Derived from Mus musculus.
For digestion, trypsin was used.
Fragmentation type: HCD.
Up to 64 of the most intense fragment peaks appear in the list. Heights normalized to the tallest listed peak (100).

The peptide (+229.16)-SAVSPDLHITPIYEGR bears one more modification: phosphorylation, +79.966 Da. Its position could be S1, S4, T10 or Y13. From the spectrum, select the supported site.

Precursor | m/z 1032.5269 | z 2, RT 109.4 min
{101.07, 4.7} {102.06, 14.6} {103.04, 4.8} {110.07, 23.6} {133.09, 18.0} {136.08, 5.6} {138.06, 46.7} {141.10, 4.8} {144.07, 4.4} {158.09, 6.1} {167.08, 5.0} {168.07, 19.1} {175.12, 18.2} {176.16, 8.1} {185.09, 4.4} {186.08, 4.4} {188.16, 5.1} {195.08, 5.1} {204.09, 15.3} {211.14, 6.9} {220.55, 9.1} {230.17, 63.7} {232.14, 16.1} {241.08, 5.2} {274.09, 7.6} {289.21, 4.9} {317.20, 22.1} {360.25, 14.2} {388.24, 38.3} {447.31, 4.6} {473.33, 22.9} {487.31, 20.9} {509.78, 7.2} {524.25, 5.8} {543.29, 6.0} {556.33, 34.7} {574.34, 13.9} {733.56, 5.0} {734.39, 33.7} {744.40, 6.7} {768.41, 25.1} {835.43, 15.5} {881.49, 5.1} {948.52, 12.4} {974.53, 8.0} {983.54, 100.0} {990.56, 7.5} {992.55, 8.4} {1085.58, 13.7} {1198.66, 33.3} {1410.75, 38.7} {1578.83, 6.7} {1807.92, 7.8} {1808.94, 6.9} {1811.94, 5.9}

Judged by b1 at 317.20, b2 at 388.24 and b3 at 487.31, the fit is to S4 and not to S1. ion(s): y7 at 835.43, y10 at 1198.66 and y12 at 1410.75 | fits: S4 | does not fit: T10. Fits S4, not Y13: y6 at 734.39, y10 at 1198.66 and y12 at 1410.75. Position of the modification: S4. Written out: (+229.16)-SAVS(+79.97)PDLHITPIYEGR.

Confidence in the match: very strong, 99%
Peak labels: 175.12 y1, 232.14 y2, 524.25 y4, 734.39 y6, 835.43 y7, 948.52 y8, 1085.58 y9, 543.29 y9(2+), 1198.66 y10, 1410.75 y12, 317.20 b1, 388.24 b2, 487.31 b3, 158.09 y1-NH3, 1578.83 y14-H3PO4, 556.33 b4-H3PO4, 768.41 b6-H3PO4, 881.49 b7-H3PO4, 509.78 b8-H3PO4(2+), 289.21 a1, 360.25 a2, 983.54 precursor-H3PO4(2+), 211.14 int. PI, 102.06 immonium E, 110.07 immonium H, 136.08 immonium Y, 230.17 cleaved tag